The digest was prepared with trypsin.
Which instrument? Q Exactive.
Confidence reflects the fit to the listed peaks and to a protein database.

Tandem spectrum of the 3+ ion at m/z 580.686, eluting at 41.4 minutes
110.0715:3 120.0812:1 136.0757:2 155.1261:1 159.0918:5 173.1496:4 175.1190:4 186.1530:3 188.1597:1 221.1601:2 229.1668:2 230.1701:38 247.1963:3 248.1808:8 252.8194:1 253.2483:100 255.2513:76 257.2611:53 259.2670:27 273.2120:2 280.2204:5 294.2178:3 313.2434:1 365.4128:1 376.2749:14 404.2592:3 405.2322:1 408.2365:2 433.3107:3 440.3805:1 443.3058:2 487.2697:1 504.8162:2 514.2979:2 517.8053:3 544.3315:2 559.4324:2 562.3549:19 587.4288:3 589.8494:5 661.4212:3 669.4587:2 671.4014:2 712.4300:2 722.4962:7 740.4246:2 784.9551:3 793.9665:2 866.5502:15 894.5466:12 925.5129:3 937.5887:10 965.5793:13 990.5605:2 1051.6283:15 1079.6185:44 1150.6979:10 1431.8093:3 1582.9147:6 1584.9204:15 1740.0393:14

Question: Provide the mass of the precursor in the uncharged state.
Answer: 1739.036 Da, which is the difference m/z − 1.00728 multiplied by 3.

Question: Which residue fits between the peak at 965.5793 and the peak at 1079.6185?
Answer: The spacing comes out at 114.0392. That corresponds to asparagine (N), residue mass 114.0429.

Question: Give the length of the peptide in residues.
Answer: A total of 9 residues.

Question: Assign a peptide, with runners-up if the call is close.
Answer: [TMT6plex]-K[TMT6plex]YGSANVWK[TMT6plex]
ID confidence: confident

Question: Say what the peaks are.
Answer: imm. Y 136.0757; imm. W 159.0918; intact tag 230.1701; b1++ 294.2178; y1 376.2749; b3++ 404.2592; y7-NH3++ 487.2697; a1 559.4324; y2 562.3549; b1 587.4288; b7++ 589.8494; y3 661.4212; a2 722.4962; a4 866.5502; b4 894.5466; a5 937.5887; b5 965.5793; y7 990.5605; a6 1051.6283; b6 1079.6185; parent 1740.0393

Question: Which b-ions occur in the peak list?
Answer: b1, b3, b4, b5, b6 and b7.

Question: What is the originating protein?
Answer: Serine/threonine-protein phosphatase (KIW84_031088, A0A9D4XS81, Pisum sativum), residues 140 to 148; the same sequence is also encoded elsewhere (other genes: 1).

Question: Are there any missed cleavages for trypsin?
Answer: After K1; 1 in total.